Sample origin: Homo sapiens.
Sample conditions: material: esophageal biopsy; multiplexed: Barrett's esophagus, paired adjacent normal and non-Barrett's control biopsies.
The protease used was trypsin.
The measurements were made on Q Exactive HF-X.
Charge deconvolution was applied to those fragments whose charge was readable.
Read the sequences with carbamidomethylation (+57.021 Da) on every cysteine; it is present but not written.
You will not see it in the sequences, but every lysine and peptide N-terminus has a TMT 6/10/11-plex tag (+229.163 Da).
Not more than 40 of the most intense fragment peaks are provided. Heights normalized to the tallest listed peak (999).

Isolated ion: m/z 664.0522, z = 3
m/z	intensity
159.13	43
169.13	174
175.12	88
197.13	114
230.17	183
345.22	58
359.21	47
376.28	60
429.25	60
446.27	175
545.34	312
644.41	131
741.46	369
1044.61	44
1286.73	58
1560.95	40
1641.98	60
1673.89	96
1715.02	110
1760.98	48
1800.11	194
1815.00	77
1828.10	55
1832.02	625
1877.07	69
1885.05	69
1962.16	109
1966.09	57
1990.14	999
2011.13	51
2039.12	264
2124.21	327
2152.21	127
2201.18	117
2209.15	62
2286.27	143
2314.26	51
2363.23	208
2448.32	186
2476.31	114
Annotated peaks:
376.28,y1 +K
359.21,b1 +E
1044.61,b5
1286.73,b7 +LE
1990.14,parent
230.17,intact tag
ID: EAQEKLEQAEK
Certainty: high
Error: -0.2 ppm | Cleavages seen: 4 of 10 | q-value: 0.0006 | Order not shown by the fragments: A2-K5, L6-E7, Q8-E10